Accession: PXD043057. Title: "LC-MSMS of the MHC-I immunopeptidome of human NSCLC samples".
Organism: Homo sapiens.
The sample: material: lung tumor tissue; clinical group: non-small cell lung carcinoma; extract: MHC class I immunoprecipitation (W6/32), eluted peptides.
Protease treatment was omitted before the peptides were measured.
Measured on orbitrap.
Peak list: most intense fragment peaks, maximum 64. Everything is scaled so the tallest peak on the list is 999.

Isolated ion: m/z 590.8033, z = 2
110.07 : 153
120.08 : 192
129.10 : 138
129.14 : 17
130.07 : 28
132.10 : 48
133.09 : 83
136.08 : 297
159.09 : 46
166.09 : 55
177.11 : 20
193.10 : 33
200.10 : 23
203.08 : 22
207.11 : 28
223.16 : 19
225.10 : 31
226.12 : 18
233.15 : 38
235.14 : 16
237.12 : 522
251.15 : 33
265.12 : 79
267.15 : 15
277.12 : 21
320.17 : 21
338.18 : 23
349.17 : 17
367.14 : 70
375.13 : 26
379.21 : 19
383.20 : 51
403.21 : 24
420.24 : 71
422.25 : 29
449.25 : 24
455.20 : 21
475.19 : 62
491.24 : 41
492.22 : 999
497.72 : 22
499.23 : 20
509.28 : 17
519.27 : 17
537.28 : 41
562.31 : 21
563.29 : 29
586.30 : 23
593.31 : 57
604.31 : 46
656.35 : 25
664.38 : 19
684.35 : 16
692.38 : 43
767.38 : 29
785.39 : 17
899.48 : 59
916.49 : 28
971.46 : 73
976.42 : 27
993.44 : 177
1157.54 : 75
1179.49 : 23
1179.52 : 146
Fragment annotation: 132.10 -> y1 +L, 233.15 -> y2 +T, 604.31 -> y5 +HSF, 916.49 -> y8 +AQL, 265.12 -> b2 +TY, 586.30 -> y5-H2O, 349.17 -> b6-NH3 2+, 237.12 -> a2, 320.17 -> internal-LHS-H2O, 338.18 -> internal-LHS, 379.21 -> internal-QLH, 110.07 -> immonium H, 120.08 -> immonium F, 136.08 -> immonium Y
Ranking:
1) TYAQLHSFTL [0.90]
PTMs: none
Matched intensity: 33%
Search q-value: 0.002
Taxon: Homo sapiens
Measured neutral mass: 1179.592 Da
Order not shown by the fragments: T1-Y2, A3-L5, H6-F8